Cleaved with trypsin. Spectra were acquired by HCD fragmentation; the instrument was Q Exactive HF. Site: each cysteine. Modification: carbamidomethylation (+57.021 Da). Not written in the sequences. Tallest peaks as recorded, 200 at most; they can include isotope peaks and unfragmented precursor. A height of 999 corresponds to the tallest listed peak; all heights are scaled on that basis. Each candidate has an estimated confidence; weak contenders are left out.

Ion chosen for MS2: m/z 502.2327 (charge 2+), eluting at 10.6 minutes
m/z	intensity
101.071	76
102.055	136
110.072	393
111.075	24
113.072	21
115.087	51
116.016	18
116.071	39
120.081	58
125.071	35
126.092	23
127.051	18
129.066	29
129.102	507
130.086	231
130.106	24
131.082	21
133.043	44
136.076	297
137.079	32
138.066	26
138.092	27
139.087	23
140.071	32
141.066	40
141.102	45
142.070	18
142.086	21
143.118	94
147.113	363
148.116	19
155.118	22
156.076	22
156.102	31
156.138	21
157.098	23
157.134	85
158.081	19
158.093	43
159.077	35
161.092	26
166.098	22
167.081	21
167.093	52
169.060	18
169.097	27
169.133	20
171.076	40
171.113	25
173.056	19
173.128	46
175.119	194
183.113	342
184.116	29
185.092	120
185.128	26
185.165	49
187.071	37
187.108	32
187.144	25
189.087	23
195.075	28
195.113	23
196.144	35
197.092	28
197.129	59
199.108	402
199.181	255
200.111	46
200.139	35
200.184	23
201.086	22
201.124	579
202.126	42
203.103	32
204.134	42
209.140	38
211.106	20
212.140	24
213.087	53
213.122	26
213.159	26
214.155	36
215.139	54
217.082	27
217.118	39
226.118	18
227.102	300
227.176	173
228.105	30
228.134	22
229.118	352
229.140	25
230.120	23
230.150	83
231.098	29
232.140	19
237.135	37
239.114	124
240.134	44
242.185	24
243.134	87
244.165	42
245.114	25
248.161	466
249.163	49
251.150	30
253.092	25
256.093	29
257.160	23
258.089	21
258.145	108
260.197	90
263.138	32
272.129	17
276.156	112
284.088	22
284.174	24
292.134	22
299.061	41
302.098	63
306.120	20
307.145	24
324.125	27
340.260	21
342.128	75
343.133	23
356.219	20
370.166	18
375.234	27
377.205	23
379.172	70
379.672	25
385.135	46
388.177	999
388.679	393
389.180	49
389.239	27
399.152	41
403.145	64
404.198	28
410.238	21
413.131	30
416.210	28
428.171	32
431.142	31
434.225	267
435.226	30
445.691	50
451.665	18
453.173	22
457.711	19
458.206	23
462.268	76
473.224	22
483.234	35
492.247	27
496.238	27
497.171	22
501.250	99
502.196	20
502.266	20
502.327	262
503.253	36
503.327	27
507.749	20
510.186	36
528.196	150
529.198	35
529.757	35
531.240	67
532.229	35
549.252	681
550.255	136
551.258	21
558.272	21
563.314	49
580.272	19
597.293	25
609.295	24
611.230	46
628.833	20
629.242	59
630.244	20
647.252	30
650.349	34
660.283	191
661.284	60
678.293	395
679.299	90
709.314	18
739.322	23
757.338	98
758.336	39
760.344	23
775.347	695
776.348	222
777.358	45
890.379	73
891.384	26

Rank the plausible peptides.
IDPEDGETK (0.99)

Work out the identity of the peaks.
Imm-E	102.06
y1-H2O	129.10
y1-NH3	130.09
y1-H2O iso1	130.11
y1	147.11
y1 iso1	148.12
GE-CO internal	159.08
GE-H2O internal	169.06
DG internal	173.06
DP-CO internal	185.09
GE internal	187.07
PE-CO internal	199.11
PE-CO internal iso1	200.11
a2	201.12
a2 iso1	202.13
ET-CO internal	203.10
b2-H2O	211.11
DP internal	213.09
PE internal	227.10
PE internal iso1	228.11
b2	229.12
b2 iso1	230.12
y2-H2O	230.15
ET internal	231.10
y2	248.16
y2 iso1	249.16
EDG-H2O internal	284.09
EDG internal	302.10
DPE internal	342.13
DPE internal iso1	343.13
y3	377.21
y7-H2O 2+	379.17
y7-H2O 2+ iso1	379.67
y7 2+	388.18
y7 2+ iso1	388.68
y7 2+ iso2	389.18
PEDG internal	399.15
DGET internal	403.15
y4-H2O	416.21
EDGE internal	431.14
y4	434.23
y4 iso1	435.23
y8 2+	445.69
PEDGE internal	528.20
PEDGE internal iso1	529.20
y5-H2O	531.24
y5-NH3	532.23
y5	549.25
y5 iso1	550.26
y5 iso2	551.26
PEDGET internal	629.24
PEDGET internal iso1	630.24
y6-H2O	660.28
y6-H2O iso1	661.28
y6	678.29
y6 iso1	679.30
y7-H2O	757.34
y7-H2O iso1	758.34
y7	775.35
y7 iso1	776.35
y7 iso2	777.36
y8	890.38
y8 iso1	891.38